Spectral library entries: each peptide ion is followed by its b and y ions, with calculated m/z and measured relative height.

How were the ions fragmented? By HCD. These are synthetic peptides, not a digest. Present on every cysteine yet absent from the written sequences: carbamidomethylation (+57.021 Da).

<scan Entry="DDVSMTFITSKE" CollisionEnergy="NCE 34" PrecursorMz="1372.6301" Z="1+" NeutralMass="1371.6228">
<mz_array>231.061 276.155 330.130 363.187 417.162 464.235 548.202 577.319 649.250 724.388 796.318 825.435 909.402 956.476 1010.450 1043.508 1142.576 1225.577 1257.603</mz_array>
<intensity_array>16 52 57 49 66 100 21 71 82 53 49 43 13 12 7 17 14 5 5</intensity_array>
<label>"b2" "y2" "b3" "y3" "b4" "y4" "b5" "y5" "b6" "y6" "b7" "y7" "b8" "y8" "b9" "y9" "y10" "b11" "y11"</label>
</scan>

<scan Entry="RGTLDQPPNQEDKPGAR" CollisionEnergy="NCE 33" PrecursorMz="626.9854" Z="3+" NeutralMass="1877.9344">
<mz_array>175.119 200.619 246.156 264.666 272.148 303.178 315.178 322.180 336.177 384.704 400.230 428.262 450.730 490.251 528.325 543.289 554.281 556.278 604.805 618.802 643.352 668.834 671.347 768.400 772.395 900.453 979.496 1014.496 1107.554 1111.549 1208.602 1236.597 1351.624</mz_array>
<intensity_array>8 3 1 9 4 3 2 3 7 6 40 7 4 2 19 55 5 7 60 3 23 2 100 4 16 6 8 9 3 17 3 2 4</intensity_array>
<label>"y1" "y4^2+" "y2" "y5^2+" "b5^2+" "y3" "b3" "y6^2+" "b6^2+" "b7^2+" "y4" "b4" "y8^2+" "b9^2+" "y5" "b5" "b10^2+" "y10^2+" "y11^2+" "b11^2+" "y6" "y12^2+" "b6" "b7" "y7" "y8" "b9" "y9" "b10" "y10" "y11" "b11" "b12"</label>
</scan>

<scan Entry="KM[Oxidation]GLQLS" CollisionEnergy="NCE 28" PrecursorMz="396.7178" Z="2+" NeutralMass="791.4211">
<mz_array>106.050 219.134 223.625 276.138 287.655 333.159 344.197 446.243 574.302 687.386</mz_array>
<intensity_array>38 39 2 8 16 7 2 41 100 18</intensity_array>
<label>"y1" "y2" "b4^2+" "b2" "b5^2+" "b3" "b6^2+" "b4" "b5" "b6"</label>
</scan>

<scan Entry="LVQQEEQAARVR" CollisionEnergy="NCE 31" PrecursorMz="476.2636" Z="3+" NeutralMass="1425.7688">
<mz_array>175.119 213.160 415.236 479.757 543.786 607.815 657.350 855.421</mz_array>
<intensity_array>17 10 7 14 34 100 32 4</intensity_array>
<label>"y1" "b2" "y7^2+" "y8^2+" "y9^2+" "y10^2+" "y11^2+" "b7"</label>
</scan>

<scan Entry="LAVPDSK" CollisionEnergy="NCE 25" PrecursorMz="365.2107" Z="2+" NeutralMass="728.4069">
<mz_array>147.113 185.128 223.616 234.145 273.150 284.197 349.172 446.225 545.293 616.330</mz_array>
<intensity_array>3 64 2 41 5 7 6 100 59 44</intensity_array>
<label>"y1" "b2" "y4^2+" "y2" "y5^2+" "b3" "y3" "y4" "y5" "y6"</label>
</scan>